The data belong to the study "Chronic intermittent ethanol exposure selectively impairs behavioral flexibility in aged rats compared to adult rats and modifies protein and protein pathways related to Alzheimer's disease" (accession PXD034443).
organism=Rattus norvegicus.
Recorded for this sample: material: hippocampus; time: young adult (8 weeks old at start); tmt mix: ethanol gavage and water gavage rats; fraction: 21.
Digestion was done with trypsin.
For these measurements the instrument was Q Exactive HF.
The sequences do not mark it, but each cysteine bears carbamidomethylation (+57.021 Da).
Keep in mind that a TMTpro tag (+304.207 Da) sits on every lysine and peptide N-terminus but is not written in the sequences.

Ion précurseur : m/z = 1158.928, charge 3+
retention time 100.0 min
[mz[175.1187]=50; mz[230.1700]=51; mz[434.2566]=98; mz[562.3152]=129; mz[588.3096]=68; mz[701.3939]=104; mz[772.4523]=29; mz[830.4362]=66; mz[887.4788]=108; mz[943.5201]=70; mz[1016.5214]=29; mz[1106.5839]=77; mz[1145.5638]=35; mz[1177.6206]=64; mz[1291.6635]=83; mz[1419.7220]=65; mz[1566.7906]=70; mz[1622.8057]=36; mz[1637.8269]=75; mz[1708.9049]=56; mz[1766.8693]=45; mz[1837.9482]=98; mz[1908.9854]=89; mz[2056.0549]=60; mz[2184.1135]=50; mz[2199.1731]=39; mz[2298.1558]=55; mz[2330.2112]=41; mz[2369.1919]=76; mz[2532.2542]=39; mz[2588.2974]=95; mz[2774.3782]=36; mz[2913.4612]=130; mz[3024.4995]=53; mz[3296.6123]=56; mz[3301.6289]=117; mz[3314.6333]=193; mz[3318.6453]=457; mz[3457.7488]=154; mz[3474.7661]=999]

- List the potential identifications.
  EQPLDEEMKEAFQNAYLELGGLGER
Confidence in the match: 99%

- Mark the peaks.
  175.1187 y1 | 434.2566 b1 | 562.3152 b2 | 588.3096 y6 | 701.3939 y7 | 772.4523 b4 | 830.4362 y8 | 887.4788 b5 | 943.5201 y9 | 1016.5214 b6 | 1106.5839 y10 | 1145.5638 b7 | 1177.6206 y11 | 1291.6635 y12 | 1419.7220 y13 | 1566.7906 y14 | 1637.8269 y15 | 1708.9049 b9 | 1766.8693 y16 | 1837.9482 b10 | 1908.9854 b11 | 2056.0549 b12 | 2184.1135 b13 | 2199.1731 y17 | 2298.1558 b14 | 2330.2112 y18 | 2369.1919 b15 | 2532.2542 b16 | 2588.2974 y20 | 2774.3782 b18 | 2913.4612 y23 | 3024.4995 y24-17 | 3474.7661 prec